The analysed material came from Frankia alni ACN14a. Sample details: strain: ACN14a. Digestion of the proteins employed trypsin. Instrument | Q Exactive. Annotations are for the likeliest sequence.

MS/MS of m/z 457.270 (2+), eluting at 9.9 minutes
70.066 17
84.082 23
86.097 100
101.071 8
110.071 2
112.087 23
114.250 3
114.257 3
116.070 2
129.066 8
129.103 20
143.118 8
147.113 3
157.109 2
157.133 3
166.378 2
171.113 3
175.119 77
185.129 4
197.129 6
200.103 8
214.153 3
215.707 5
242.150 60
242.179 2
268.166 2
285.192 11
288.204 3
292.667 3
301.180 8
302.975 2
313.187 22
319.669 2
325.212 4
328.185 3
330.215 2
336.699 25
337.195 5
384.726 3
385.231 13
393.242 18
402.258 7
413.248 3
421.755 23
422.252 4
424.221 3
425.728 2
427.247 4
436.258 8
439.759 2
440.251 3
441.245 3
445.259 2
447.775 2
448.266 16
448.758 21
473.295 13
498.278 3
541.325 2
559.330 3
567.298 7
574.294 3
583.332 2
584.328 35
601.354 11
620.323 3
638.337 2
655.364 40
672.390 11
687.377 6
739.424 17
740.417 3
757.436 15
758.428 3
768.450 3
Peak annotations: y_1 +R 175.12; y_3 +AR 402.26; y_4 +A 473.30; y_5 +Q 601.35; y_5++ 301.18; y_6 +A 672.39; y_6++ 336.70; y_7++ +L 393.24; y_8++ +G 421.76; b_2 +AG 129.07; b_3 +L 242.15; b_4 +A 313.19; b_5 +Q 441.25; b_8 +AAR 739.42; y_1-H2O 157.11; y_3-NH3 385.23; y_5-NH3 584.33; y_5-NH3++ 292.67; y_6-NH3 655.36; y_6-NH3++ 328.19; y_7-NH3 768.45; y_7-NH3++ 384.73; b_5-NH3 424.22; a_2 101.07; a_3 214.15; a_4 285.19; a_5 413.25; precursor-H2O++ 448.27; precursor-NH3++ 448.76; GL-CO internal 143.12; LA-CO internal 157.13; GL internal 171.11; LA internal 185.13; AQ internal 200.10; imm. L/I 86.10; imm. R-NH3 112.09
Likeliest peptide: AGLAQAARR, probability 99%
Modifications: none
Monoisotopic mass: 912.5253 Da
Cleavages seen: 7 of 8
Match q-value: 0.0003
Protein match: Stress-inducible protein putative adenine nucleotide-binding domain (FRAAL4243, Q0RHY8)
Organism: Frankia alni
Order taken from the database: A7-R8